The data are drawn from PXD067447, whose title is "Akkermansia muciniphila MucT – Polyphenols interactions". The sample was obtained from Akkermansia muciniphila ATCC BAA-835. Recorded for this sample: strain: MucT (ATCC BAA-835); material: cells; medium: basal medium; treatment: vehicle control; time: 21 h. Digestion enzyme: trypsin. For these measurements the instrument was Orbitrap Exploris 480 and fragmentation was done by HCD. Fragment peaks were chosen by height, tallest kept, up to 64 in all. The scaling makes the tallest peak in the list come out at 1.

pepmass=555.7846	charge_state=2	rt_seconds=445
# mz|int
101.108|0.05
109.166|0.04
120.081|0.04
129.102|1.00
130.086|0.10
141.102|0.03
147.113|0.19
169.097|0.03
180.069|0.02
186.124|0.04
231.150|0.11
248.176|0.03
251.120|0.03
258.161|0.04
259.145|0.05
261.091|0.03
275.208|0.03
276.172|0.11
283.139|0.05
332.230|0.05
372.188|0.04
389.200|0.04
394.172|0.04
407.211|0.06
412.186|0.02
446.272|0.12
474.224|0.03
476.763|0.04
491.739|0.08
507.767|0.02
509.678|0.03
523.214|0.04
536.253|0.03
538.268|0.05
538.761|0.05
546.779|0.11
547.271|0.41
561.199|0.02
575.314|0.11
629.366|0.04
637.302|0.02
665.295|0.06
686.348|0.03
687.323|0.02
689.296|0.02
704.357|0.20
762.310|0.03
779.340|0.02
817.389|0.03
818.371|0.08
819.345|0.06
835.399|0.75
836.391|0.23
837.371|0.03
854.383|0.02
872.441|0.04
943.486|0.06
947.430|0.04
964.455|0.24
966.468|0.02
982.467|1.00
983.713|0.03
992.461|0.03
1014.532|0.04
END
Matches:
  KFMEENGKK (0.99)
Modified residues: none
Theoretical neutral mass: 1109.5539 Da
Backbone bonds with an ion: 8 of 8
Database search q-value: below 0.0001
Source protein: Peptidyl-prolyl cis-trans isomerase (Amuc_1282, B2URM2)
Neutral mass: 1109.555 Da
Order taken from the database: none
Fragment ions: y1-H2O (129.10), y8 (982.47), y7 (835.40), precursor-NH3++ (547.27), b8 (964.46), y6 (704.36), y1 (147.11), y4 (446.27), precursor-H2O++ (546.78), y5 (575.31), b2 (276.17), y1-NH3 (130.09), y8++ (491.74), y7-NH3 (818.37), b5 (665.30), b3 (407.21), a1 (101.11), b2-NH3 (259.15), y3 (332.23), b8-NH3 (947.43), b3-H2O (389.20), b2-H2O (258.16), internal GK (186.12), F immonium (120.08), b6-NH3 (762.31), internal ME (261.09), b4 (536.25), y6-H2O (686.35), y7-H2O (817.39), y2 (275.21), a2 (248.18), b6 (779.34), a5 (637.30)